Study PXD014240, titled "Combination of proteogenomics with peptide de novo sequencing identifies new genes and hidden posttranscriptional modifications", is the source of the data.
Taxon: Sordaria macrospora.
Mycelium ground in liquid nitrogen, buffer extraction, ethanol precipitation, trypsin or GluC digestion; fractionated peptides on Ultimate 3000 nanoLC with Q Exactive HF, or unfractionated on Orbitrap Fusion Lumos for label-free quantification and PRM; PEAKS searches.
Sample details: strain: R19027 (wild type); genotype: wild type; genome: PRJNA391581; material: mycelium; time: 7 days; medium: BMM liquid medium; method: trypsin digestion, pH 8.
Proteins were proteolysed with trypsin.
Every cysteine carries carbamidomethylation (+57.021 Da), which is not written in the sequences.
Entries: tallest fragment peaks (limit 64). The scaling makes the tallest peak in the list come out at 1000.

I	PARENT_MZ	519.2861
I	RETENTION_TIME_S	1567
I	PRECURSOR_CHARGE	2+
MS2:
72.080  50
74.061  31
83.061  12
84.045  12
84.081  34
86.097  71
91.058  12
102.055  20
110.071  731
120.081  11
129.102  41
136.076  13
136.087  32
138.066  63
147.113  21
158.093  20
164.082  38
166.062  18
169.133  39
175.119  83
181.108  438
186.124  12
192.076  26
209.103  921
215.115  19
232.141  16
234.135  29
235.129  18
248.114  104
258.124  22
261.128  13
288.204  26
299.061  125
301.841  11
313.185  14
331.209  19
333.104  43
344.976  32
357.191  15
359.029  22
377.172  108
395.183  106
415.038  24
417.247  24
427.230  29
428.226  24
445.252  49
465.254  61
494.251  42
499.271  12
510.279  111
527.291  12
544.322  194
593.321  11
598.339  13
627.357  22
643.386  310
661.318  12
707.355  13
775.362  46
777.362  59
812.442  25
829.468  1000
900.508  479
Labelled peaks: 175.119 is y1 | 232.141 is y2 | 331.209 is y3 | 445.252 is y4 | 544.322 is y5 | 643.386 is y6 | 829.468 is y7 | 900.508 is y8 | 209.103 is b2 | 395.183 is b3 | 494.251 is b4 | 593.321 is b5 | 707.355 is b6 | 158.093 is y1-NH3 | 215.115 is y2-NH3 | 428.226 is y4-NH3 | 527.291 is y5-NH3 | 812.442 is y7-NH3 | 377.172 is b3-H2O | 181.108 is a2 | 510.279 is p-H2O++ | 258.124 is int AW | 313.185 is int VVN | 357.191 is int AWV | 72.080 is immonium V | 110.071 is immonium H
Rank 1: HAWVVNVGR
Match confidence: 99%
Elemental formula: C47H72N16O11
Calculated mass: 1036.5566 Da
Precursor mass error: +1.0 ppm
Matched intensity: 80%
Protein: D-isomer specific 2-hydroxyacid dehydrogenase NAD-binding domain-containing protein (SMACR_09303, A0A8S8ZUD4)
Position in protein: 256-264
Species: Sordaria macrospora
Precursor neutral mass: 1036.558 Da
Order not fixed by the main ion series: none